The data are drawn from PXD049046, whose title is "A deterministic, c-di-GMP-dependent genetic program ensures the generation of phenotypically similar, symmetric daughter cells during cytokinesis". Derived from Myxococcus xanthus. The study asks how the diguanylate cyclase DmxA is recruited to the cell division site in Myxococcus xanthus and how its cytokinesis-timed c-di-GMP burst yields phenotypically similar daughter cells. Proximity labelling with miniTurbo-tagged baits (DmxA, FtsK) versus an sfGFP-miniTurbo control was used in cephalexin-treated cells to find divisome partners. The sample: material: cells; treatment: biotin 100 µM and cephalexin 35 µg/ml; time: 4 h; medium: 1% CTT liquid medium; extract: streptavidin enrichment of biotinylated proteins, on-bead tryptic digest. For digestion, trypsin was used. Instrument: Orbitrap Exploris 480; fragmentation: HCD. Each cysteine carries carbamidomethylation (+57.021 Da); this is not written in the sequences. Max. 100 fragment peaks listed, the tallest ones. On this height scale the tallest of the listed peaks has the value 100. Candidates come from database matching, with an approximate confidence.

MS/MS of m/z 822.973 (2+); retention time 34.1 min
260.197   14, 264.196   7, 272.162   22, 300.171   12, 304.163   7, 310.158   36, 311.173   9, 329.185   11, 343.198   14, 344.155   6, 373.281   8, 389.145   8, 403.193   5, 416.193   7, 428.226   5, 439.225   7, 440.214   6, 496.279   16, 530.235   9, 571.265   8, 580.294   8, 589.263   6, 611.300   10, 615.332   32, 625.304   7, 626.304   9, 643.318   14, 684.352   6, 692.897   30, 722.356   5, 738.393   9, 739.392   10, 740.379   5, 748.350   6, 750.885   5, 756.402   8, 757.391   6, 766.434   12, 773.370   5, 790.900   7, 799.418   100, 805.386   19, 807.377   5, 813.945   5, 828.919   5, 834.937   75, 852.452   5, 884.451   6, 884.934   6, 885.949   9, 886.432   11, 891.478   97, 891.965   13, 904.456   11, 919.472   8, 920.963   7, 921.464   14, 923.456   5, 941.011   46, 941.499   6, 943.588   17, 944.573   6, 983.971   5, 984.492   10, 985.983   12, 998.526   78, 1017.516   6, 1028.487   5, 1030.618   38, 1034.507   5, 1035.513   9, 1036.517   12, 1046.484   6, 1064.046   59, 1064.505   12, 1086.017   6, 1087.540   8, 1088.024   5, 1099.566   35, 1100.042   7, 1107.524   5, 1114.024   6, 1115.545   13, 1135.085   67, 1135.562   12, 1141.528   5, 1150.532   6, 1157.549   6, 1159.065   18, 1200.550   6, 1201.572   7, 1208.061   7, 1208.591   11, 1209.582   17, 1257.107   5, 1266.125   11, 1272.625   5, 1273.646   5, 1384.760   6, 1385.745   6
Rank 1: LFK[Biotin]SGADTLLIIK
P(correct): 0.40
Close rivals: none of these - 0.60
Labelled peaks: 260.197 y(2), 373.281 y(3), 580.294 b(9)^2, 615.332 b(3), 684.352 b(4)-H2O, 692.897 y(11)^2, 766.434 y(12)^2, 943.588 y(9), 1028.487 b(8)-H2O, 1030.618 y(10), 1046.484 b(8), 1385.745 b(11)